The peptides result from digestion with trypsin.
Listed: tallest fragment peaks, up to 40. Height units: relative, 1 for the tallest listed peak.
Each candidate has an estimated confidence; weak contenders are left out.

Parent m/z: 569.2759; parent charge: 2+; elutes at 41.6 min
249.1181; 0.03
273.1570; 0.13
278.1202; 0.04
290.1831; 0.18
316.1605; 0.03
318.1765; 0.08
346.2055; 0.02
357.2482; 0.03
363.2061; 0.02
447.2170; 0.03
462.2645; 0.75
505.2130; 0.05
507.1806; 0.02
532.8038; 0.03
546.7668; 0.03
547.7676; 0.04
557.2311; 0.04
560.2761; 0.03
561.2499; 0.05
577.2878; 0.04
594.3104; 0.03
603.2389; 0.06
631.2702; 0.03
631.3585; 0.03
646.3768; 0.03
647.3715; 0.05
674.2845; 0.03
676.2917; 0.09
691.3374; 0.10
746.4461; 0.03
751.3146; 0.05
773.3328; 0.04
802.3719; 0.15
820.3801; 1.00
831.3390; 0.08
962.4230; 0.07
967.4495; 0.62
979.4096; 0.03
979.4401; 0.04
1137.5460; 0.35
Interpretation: [+57.0215]-IFENDPFAK, 85%
Modifications: carbamidomethylation on the N-terminus | Theoretical neutral mass: 1136.5502 Da | Precursor mass error: -11.4 ppm | Matched intensity: 77% | Cleavages seen: 6 of 8 | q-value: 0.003 | Order taken from the database: F7-K9
Explained peaks: a2 (290.1831) | PFA internal (316.1605) | b2 (318.1765) | b3 (447.2170) | y4 (462.2645) | precursor-H2O++ (560.2761) | b4 (561.2499) | y5 (577.2878) | b5 (676.2917) | y6 (691.3374) | b6 (773.3328) | y7-H2O (802.3719) | y7 (820.3801) | y8 (967.4495) | precursor (1137.5460)